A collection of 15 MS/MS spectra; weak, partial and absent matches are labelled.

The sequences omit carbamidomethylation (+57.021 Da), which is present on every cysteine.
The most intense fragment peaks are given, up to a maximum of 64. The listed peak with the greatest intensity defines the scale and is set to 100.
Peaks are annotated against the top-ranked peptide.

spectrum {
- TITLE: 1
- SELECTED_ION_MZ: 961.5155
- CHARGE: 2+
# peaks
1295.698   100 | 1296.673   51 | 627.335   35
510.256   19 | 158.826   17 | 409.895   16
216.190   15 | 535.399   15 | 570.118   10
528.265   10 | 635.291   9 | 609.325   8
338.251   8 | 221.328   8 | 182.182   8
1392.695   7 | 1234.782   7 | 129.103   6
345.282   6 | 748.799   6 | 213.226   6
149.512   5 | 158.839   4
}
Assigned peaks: y12 at 1295.698, b5 at 528.265, b6 +V at 627.335, b5-H2O at 510.256, b6-H2O at 609.325
Ranked matches:
1. TPESIVPIAPELQPSTSR - low

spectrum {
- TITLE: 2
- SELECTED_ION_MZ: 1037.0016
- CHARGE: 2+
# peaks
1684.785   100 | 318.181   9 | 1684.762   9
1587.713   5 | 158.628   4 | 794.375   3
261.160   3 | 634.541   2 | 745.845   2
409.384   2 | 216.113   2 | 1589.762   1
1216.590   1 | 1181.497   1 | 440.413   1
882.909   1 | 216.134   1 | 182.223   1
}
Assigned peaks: y14 2+ at 745.845, y15 2+ +P at 794.375, y16 +P at 1684.785, b2 +IF at 261.160, b3 +G at 318.181
Ranked matches:
1. IFGAPPPSESMEGPSLVRDS - fairly high

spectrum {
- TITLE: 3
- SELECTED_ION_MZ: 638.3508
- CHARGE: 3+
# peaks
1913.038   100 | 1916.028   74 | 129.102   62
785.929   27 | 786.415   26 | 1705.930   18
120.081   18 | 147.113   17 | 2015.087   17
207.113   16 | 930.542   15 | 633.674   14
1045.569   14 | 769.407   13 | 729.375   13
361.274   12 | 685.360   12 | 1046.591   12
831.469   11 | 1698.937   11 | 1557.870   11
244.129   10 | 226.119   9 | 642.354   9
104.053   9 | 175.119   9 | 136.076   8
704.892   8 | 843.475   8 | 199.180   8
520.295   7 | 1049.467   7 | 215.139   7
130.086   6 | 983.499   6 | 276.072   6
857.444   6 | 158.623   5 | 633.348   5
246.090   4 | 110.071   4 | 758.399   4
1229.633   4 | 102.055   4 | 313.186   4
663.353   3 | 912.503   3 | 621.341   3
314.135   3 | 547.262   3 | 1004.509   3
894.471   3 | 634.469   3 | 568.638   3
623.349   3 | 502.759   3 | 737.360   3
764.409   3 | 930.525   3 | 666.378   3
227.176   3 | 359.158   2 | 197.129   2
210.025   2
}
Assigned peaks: y1 +K at 147.113, y7 at 831.469, y8 +V at 930.542, y9 +D at 1045.569, y14 2+ at 785.929, y15 +K at 1698.937, b7 at 769.407, b9 +VD at 983.499, y1-H2O at 129.102, y1-NH3 at 130.086, y12-NH3 2+ at 685.360, precursor at 1913.038, E immonium at 102.055
Ranked matches:
1. VDKPSEIVDVGDKVWVK - fairly high

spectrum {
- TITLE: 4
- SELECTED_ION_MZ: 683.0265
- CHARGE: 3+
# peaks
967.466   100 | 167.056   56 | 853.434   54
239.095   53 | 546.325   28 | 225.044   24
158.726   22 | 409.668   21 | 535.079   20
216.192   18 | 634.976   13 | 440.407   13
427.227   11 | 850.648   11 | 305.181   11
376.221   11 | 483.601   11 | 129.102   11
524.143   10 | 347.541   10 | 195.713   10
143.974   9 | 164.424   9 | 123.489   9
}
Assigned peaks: b7 at 853.434, b7 2+ at 427.227
Ranked matches:
1. DLLEREPRGEAHQEVLR - low

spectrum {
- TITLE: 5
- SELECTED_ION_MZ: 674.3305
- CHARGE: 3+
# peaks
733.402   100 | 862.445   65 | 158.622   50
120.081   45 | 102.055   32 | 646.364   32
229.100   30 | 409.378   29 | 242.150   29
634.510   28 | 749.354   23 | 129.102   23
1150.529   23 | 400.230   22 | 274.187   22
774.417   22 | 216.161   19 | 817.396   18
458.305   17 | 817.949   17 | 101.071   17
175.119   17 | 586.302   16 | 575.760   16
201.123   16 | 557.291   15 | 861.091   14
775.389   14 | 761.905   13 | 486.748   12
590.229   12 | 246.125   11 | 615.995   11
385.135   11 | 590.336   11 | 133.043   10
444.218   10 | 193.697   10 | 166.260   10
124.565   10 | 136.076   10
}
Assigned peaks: y1 +R at 175.119, y2 +V at 274.187, y4 +LA at 458.305, y6 +GM at 646.364, y7 +S at 733.402, y8 +E at 862.445, y10 +CQ at 1150.529, b2 +IS at 201.123, b6 at 557.291, y9-H2O 2+ at 486.748, Q immonium at 101.071, E immonium at 102.055, C(cam) immonium at 133.043
Ranked matches:
1. ISGADINSICQESGMLAVR - high

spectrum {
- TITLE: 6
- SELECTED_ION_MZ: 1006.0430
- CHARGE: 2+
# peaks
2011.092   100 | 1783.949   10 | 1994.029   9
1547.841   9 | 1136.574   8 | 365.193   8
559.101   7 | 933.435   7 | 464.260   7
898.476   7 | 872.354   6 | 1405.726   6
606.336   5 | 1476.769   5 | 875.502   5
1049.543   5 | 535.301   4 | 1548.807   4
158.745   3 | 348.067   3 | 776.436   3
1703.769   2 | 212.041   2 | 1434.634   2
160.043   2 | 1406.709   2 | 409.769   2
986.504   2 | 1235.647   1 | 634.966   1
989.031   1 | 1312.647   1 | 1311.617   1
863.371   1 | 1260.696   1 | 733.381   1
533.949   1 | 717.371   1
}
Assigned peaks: y10 at 1049.543, y11 +S at 1136.574, y12 +V at 1235.647, y14 +GL at 1405.726, y15 +A at 1476.769, y16 +A at 1547.841, y18 +HV at 1783.949, b3 +LNH at 365.193, b4 +V at 464.260, b5 +A at 535.301, b6 +A at 606.336, b8 +GL at 776.436, b9 +V at 875.502
Ranked matches:
1. LNHVAAGLVSPSLKSDTSSK - fairly high

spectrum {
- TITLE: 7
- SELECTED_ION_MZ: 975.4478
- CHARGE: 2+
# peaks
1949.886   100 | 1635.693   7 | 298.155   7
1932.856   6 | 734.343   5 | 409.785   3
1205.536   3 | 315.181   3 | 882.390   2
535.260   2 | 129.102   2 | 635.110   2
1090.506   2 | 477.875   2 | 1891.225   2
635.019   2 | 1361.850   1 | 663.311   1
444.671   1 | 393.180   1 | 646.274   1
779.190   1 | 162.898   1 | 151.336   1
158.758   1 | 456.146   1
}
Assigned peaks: y5 at 663.311, y6 +A at 734.343, y9 +EQV at 1090.506, y10 +D at 1205.536, y14 at 1635.693, y15 2+ +K at 882.390, b2 +WK at 315.181, b5 +SDE at 646.274, y1-H2O at 129.102, b2-NH3 at 298.155
Ranked matches:
1. WKSDEVDEQVACQEVK - fairly high

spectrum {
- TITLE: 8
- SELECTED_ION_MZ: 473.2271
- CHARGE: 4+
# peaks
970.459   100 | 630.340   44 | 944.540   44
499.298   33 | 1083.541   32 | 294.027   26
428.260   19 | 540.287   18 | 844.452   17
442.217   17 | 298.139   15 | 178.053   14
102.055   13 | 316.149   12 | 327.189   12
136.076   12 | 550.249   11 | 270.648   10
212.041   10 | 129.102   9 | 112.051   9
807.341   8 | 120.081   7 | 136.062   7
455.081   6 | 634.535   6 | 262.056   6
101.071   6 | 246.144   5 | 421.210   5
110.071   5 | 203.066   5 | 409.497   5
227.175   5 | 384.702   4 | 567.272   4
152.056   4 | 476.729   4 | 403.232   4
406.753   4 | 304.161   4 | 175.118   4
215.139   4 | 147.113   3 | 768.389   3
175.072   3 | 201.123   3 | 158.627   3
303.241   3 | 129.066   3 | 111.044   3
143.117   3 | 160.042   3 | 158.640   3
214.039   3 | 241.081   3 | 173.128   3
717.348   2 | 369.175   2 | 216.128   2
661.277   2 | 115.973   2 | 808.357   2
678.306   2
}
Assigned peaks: y1 +R at 175.118, y2 +E at 304.161, y3 +V at 403.232, y4 +H at 540.287, y4 2+ at 270.648, y5 2+ +L at 327.189, y6 +D at 768.389, y6 2+ at 384.702, y7 2+ +D at 442.217, y8 +S at 970.459, y9 +L at 1083.541, b3 +KEY at 421.210, b4 +E at 550.249, b5 +Q at 678.306, b6 +E at 807.341, y8-H2O 2+ at 476.729, y13-NH3 2+ at 808.357, b5-NH3 at 661.277, int(LS-CO) at 173.128, int(SD-CO) at 175.072, int(LS) at 201.123, int(SD) at 203.066, int(LSD-H2O) at 298.139, int(LSD) at 316.149, Q immonium at 101.071, E immonium at 102.055, H immonium at 110.071, Y immonium at 136.076
Ranked matches:
1. KEYEQELSDDLHVER - high

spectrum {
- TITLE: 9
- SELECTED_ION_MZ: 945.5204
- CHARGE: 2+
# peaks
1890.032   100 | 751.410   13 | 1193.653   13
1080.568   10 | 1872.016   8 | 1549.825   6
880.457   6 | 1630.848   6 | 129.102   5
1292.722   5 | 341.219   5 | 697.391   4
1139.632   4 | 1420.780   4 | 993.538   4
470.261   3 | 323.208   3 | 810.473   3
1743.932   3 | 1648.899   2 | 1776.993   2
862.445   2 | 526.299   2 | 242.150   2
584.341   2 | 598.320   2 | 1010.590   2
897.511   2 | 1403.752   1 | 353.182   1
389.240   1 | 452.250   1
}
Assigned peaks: y3 +ELK at 389.240, y4 +H at 526.299, y6 +PQ at 751.410, y7 +E at 880.457, y8 +L at 993.538, y9 +S at 1080.568, y10 +L at 1193.653, y11 +V at 1292.722, y12 +Q at 1420.780, y13 +E at 1549.825, y14 +V at 1648.899, y15 +K at 1776.993, b2 +[Acetyl]-AK at 242.150, b3 +V at 341.219, b4 +E at 470.261, b5 +Q at 598.320, b6 +V at 697.391, b7 +L at 810.473, b8 +S at 897.511, b9 +L at 1010.590, b10 +E at 1139.632, b14 at 1630.848, b15 +L at 1743.932, y1-H2O at 129.102, y7-H2O at 862.445, y12-NH3 at 1403.752, b3-H2O at 323.208, b4-H2O at 452.250, precursor at 1890.032
Ranked matches:
1. [Acetyl]-AKVEQVLSLEPQHELK - high

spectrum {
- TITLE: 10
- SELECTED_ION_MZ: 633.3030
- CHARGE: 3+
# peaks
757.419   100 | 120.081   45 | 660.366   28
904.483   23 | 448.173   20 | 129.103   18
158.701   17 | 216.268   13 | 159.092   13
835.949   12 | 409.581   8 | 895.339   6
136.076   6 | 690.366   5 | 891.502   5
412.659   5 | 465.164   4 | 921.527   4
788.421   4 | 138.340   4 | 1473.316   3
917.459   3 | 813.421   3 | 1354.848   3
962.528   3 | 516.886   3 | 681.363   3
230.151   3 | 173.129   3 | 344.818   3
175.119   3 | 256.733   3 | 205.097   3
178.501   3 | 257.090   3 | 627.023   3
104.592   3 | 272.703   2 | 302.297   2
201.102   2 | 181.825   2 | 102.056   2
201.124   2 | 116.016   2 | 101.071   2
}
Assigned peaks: y1 +R at 175.119, y6 at 660.366, y7 +P at 757.419, y8 +F at 904.483, b7 at 895.339, int(SI-CO) at 173.129, int(SI) at 201.124, Q immonium at 101.071, E immonium at 102.056, F immonium at 120.081
Ranked matches:
1. VCEFCQAVFPPSITSR - fairly high

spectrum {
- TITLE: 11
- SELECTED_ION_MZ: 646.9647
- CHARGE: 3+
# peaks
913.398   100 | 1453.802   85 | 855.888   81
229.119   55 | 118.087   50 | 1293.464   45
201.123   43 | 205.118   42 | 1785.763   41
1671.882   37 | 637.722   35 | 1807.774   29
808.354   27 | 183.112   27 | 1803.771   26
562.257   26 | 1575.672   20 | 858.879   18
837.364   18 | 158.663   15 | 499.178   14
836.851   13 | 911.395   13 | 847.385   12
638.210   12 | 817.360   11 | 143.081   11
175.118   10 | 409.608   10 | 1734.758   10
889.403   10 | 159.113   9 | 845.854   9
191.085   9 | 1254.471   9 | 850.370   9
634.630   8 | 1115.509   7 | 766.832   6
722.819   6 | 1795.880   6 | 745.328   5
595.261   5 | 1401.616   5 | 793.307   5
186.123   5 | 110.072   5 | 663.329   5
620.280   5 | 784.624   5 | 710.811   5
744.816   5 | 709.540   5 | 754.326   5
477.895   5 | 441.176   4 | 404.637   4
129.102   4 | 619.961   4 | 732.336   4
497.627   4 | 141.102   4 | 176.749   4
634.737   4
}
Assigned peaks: y1 +V at 118.087, y2 +S at 205.118, y15 2+ at 855.888, y16 2+ +D at 913.398, b2 +LD at 229.119, b13 2+ at 766.832, b14 2+ +T at 817.360, b15 +T at 1734.758, b16 2+ +S at 911.395, y15-NH3 2+ at 847.385, y16-H2O at 1807.774, b14-H2O 2+ at 808.354, b15-H2O 2+ at 858.879, b16-H2O at 1803.771, a2 at 201.123, H immonium at 110.072
Ranked matches:
1. LDSDQQHNLQEHSTTSV - fairly high

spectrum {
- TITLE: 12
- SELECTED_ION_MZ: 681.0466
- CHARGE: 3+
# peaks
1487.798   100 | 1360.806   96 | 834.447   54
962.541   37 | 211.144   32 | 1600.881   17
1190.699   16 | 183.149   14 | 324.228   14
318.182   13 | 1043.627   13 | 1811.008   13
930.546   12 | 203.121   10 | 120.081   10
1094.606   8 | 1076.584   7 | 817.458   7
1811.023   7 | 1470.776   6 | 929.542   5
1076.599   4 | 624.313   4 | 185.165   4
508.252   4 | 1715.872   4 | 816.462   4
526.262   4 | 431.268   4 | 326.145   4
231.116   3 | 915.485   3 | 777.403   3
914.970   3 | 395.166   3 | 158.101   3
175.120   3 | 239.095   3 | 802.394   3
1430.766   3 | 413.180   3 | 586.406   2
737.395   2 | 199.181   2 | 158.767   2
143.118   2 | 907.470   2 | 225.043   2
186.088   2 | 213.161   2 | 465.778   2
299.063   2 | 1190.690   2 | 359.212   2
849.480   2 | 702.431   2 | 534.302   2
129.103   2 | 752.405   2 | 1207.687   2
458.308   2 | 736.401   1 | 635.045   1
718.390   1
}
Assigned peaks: y6 at 752.405, y8 +PL at 962.541, y14 at 1487.798, y15 +I at 1600.881, y17 +PI at 1811.023, b2 +MV at 231.116, y1-H2O at 129.103, y14-NH3 at 1470.776, a2 at 203.121, int(PII) at 324.228, int(PGGN) at 326.145, int(PGGNS) at 413.180, int(PGGNSI) at 526.262, F immonium at 120.081
Ranked matches:
1. MVPIIPGGNSIPLTFSNRK - fairly high

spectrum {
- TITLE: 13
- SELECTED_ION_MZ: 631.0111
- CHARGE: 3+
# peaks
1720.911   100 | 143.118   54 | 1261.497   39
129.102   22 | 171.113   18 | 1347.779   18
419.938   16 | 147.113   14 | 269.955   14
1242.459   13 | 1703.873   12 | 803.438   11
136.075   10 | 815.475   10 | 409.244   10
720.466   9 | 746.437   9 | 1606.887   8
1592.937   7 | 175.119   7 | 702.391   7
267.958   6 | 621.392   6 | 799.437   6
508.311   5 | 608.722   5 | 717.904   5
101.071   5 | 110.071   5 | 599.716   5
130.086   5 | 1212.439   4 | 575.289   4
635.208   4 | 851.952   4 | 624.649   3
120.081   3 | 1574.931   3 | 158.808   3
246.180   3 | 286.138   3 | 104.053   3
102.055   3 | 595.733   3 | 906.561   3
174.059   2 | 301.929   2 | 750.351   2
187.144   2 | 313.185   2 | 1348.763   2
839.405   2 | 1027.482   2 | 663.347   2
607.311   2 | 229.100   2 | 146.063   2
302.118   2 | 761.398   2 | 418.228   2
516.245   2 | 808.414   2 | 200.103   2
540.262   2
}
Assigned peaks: y1 +K at 147.113, y2 +V at 246.180, y3 +Y at 409.244, y4 +V at 508.311, y5 +L at 621.392, y6 +V at 720.466, y8 +SV at 906.561, y12 at 1347.779, y13 2+ +S at 717.904, y15 2+ +NG at 803.438, y16 +D at 1720.911, b2 +AV at 171.113, b3 +D at 286.138, y1-H2O at 129.102, y1-NH3 at 130.086, y16-NH3 at 1703.873, y16-H2O 2+ at 851.952, a2 at 143.118, int(PSK) at 313.185, E immonium at 102.055, Y immonium at 136.075
Ranked matches:
1. AVDNGSPSKESVVLVYVK - high

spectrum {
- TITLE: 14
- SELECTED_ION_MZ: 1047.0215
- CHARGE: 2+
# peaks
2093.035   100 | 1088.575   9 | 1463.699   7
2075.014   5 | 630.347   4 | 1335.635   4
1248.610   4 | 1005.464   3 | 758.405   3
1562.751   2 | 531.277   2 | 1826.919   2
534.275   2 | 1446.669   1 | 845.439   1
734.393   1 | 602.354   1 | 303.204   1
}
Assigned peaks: y3 +GVK at 303.204, y5 +CA at 534.275, y7 +SL at 734.393, y11 at 1088.575, y12 +C at 1248.610, y13 +S at 1335.635, y14 +Q at 1463.699, y15 +V at 1562.751, b5 at 531.277, b6 +V at 630.347, b7 +Q at 758.405, b8 +S at 845.439, b9 +C at 1005.464, b14 at 1446.669, a6 at 602.354, precursor at 2093.035
Ranked matches:
1. SKDSLVQSCPGSLSLCAGVK - fairly high

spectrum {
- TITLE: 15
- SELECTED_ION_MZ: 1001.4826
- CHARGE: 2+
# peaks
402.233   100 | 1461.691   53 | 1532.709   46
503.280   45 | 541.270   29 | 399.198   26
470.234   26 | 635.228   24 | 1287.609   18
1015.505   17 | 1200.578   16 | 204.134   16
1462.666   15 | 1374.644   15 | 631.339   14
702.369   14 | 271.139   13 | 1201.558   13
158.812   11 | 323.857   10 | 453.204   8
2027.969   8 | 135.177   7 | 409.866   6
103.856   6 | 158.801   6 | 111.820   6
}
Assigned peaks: y2 +GK at 204.134, y4 +PT at 402.233, y5 +T at 503.280, y6 +Q at 631.339, y7 +A at 702.369, y10 +GQQ at 1015.505, y12 +GQ at 1200.578, y13 +S at 1287.609, y14 +S at 1374.644, y15 +S at 1461.691, y16 +A at 1532.709, b3 +AAQ at 271.139, b4 +Q at 399.198, b5 +A at 470.234, b6 +A at 541.270, b5-NH3 at 453.204
Ranked matches:
1. AAQQAASSSGQGQQAQTPTGK - high

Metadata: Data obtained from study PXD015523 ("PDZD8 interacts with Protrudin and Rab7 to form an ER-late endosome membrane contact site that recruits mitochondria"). Organism of origin: Homo sapiens. Proteins were proteolysed with trypsin. The data come from Q Exactive Plus. Charge deconvolution was applied to those fragments whose charge was readable.